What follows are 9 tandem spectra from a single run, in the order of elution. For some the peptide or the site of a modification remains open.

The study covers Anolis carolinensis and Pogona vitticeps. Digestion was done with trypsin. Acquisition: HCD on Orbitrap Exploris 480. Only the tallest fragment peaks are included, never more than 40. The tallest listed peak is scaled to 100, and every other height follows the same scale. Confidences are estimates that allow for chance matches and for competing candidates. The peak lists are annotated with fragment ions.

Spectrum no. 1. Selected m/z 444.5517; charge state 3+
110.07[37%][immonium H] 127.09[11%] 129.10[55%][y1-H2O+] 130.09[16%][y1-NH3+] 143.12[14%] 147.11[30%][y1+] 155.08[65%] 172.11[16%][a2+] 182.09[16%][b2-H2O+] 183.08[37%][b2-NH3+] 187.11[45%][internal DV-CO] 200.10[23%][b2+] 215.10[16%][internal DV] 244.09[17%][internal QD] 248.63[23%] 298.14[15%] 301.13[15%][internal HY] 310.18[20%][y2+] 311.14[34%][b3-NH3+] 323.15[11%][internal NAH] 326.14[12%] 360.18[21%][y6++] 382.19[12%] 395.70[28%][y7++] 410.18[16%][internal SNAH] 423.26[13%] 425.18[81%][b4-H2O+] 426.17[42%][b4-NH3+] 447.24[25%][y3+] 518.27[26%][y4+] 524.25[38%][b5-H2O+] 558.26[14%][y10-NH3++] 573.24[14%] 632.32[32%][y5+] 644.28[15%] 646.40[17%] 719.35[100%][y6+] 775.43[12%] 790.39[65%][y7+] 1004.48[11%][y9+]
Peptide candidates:
#1 QAQDVASNAHYK (confidence 99%)
Calculated mass: 1330.6266 Da; Explained intensity: 80%; Protein: Nebulin isoform X1 (NEB, A0ABM5F1Q5); Protein positions: 1391-1402; Taxon: Pogona vitticeps; Neutral mass: 1330.633 Da

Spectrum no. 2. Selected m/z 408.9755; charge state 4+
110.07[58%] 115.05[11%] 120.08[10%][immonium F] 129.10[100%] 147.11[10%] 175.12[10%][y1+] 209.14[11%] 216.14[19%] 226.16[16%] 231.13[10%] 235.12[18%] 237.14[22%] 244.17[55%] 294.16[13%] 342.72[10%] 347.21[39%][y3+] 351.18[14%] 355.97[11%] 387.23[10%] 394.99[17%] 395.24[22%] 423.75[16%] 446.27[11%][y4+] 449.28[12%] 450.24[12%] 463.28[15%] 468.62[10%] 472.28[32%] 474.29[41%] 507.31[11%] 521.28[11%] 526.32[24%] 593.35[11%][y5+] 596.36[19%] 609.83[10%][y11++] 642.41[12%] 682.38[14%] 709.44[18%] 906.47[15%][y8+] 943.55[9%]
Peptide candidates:
#1 AGASKPSKPTDFVTAR (confidence 90%)
Calculated mass: 1631.8631 Da; Explained intensity: 13%; Protein: Titin (TTN, A0ABM5EUM0); Protein positions: 21245-21260; Taxon: Pogona vitticeps; Neutral mass: 1631.873 Da

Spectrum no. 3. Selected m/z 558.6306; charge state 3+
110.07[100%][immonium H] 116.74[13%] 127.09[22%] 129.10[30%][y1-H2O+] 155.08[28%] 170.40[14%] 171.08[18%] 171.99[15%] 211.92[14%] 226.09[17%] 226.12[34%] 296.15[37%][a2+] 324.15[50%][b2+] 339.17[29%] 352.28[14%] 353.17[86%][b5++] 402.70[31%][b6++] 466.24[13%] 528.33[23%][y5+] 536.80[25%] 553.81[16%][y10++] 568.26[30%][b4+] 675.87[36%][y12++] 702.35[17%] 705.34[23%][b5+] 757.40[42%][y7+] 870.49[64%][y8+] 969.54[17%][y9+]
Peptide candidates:
#1 HWPFHVINDAGRPK (confidence 90%)
Calculated mass: 1672.8586 Da; Explained intensity: 68%; Protein: Heat shock cognate 71 kDa protein-like (LOC110089618, A0A6J0VCT5); Protein positions: 89-102; Taxon: Pogona vitticeps; Neutral mass: 1672.870 Da

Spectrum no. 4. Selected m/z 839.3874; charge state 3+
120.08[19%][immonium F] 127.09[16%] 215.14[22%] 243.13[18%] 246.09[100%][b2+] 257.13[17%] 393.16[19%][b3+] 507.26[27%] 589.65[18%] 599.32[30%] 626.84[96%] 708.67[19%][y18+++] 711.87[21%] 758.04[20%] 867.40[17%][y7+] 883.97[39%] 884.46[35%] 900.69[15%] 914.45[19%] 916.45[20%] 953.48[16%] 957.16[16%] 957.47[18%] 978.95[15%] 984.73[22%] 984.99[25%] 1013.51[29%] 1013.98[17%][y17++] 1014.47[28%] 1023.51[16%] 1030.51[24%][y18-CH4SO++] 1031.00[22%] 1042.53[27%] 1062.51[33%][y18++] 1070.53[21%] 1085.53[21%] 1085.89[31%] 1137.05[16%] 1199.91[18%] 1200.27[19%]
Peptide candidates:
#1 MNFPAEEEFPDLTKHNNHM(+15.99)AK (confidence 60%)
Neutral mass: 2515.140 Da

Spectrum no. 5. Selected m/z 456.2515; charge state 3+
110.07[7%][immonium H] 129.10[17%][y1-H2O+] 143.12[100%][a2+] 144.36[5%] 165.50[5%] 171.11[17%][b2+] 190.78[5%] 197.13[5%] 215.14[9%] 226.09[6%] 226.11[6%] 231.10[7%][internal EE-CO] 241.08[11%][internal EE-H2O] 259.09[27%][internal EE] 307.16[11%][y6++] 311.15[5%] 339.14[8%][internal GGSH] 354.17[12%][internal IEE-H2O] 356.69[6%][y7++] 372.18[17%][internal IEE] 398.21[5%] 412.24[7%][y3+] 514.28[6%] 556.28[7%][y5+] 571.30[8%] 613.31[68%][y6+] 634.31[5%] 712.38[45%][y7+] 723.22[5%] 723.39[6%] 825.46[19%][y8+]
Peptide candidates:
#1 GIEELLVGGSHQK (confidence 99%)
Calculated mass: 1365.7252 Da; Explained intensity: 83%; Protein: Collagen alpha-1(VI) chain (LOC110091157, A0A6J0VGY4); Protein positions: 140-152; Taxon: Pogona vitticeps; Neutral mass: 1365.733 Da

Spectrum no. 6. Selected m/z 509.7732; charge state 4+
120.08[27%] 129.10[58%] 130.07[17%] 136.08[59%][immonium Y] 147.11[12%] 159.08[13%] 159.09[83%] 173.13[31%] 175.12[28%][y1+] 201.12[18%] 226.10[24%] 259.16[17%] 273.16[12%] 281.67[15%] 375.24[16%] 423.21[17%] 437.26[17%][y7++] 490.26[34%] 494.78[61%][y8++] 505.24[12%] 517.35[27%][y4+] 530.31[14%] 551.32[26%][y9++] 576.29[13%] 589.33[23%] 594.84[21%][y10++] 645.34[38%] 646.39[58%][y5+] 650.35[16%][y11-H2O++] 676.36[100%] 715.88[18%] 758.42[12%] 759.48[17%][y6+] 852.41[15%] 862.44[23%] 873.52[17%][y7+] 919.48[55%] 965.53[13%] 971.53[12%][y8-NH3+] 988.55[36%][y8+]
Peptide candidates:
#1 LKNAYEESLDNLETIKR (confidence 50%)
#2 LKNAYEESLDNLETLKR (confidence 50%)
Neutral mass: 2035.064 Da

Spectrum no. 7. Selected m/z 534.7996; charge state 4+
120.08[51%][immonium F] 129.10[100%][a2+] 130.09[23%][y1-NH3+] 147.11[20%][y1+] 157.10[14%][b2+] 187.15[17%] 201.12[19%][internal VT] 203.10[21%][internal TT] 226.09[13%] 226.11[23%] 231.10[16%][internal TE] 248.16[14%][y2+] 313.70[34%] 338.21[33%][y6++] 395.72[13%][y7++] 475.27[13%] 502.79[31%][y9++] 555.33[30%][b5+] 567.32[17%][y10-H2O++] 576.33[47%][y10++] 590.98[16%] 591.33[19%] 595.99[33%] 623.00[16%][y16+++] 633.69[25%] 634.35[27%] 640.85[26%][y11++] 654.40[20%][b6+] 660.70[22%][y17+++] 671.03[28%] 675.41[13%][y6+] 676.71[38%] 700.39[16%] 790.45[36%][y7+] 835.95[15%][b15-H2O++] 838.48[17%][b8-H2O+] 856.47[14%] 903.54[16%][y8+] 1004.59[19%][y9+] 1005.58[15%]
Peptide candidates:
#1 GVLREVTTEFTIDARSLTK (confidence 99%)
Calculated mass: 2135.1586 Da; Explained intensity: 66%; Protein: Filamin-C isoform X1 (FLNC, A0ABM5GLI9); Protein positions: 1267-1285; Taxon: Pogona vitticeps; Neutral mass: 2135.169 Da

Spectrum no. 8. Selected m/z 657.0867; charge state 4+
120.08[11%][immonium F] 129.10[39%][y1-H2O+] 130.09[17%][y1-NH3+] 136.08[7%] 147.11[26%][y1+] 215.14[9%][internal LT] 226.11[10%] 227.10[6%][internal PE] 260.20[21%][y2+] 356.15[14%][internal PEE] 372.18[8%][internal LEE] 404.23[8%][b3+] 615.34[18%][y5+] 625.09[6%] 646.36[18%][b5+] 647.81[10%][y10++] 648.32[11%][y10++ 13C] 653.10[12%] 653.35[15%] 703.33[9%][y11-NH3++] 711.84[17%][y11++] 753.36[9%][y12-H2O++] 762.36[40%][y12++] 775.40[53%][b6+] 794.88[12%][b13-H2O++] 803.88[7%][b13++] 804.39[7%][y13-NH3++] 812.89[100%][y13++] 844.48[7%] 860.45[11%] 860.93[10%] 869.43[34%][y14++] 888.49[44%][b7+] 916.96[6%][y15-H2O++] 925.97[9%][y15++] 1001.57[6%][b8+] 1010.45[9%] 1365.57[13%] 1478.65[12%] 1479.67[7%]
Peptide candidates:
#1 KQFLEELLTTQC(+57.02)DRFTPEEIK (confidence 99%)
Calculated mass: 2624.3156 Da; Explained intensity: 83%; Protein: Myosin regulatory light chain 11 (MYL11, A0A6J0V8L8); Protein positions: 118-138; Taxon: Pogona vitticeps; Neutral mass: 2624.318 Da

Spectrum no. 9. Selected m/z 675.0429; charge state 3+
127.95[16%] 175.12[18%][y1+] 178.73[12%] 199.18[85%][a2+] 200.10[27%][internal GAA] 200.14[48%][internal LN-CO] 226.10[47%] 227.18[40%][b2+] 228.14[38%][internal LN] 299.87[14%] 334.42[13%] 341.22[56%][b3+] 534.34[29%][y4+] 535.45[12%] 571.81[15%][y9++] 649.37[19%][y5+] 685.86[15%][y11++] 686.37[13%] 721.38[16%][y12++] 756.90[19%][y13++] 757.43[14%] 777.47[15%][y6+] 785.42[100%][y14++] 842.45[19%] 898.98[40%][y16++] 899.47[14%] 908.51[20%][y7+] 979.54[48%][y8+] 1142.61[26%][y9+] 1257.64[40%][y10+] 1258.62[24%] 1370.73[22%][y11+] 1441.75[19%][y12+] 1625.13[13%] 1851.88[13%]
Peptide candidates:
#1 ILNIGAALDYAMKDLFVR (confidence 99%)
Calculated mass: 2022.0972 Da; Explained intensity: 77%; Protein: Collagen alpha-3(VI) chain isoform X2 (COL6A3, A0A6J0UD58); Protein positions: 918-935; Taxon: Pogona vitticeps; Neutral mass: 2022.107 Da